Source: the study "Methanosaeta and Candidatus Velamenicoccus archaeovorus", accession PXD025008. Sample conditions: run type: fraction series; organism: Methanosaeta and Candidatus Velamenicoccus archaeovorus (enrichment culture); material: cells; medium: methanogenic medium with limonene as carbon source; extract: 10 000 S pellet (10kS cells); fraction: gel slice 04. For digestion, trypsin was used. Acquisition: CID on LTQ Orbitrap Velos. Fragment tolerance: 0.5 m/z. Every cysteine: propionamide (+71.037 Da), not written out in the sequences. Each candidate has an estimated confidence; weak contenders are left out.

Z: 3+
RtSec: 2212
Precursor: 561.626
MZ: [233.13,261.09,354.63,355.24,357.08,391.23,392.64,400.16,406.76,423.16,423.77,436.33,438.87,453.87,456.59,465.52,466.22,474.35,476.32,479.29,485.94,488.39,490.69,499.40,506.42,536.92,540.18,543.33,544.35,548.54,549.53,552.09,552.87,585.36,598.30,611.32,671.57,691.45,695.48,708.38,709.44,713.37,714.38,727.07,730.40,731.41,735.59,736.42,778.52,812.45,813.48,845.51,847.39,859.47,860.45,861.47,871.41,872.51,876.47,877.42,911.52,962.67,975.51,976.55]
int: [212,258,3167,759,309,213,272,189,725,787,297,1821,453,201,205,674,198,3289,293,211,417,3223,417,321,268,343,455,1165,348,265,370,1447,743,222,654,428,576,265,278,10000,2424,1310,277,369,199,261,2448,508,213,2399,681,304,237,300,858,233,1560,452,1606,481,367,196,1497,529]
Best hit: VKGDVVDVYPAYTEK
Match confidence: 99%
Monoisotopic mass: 1681.8563 Da
Measured neutral mass: 1681.856 Da
Peak identities: {"540.18": "y4", "611.32": "y5", "708.38": "y6", "354.63": "y6^2", "871.41": "y7", "436.33": "y7^2", "485.94": "y8^2", "543.33": "y9^2", "400.16": "b4", "499.40": "b5", "598.30": "b6", "713.37": "b7", "812.45": "b8", "406.76": "b8^2", "975.51": "b9", "488.39": "b9^2", "536.92": "b10^2", "709.44": "y6+i", "714.38": "b7+i", "813.48": "b8+i", "872.51": "y7+i", "976.55": "b9+i"}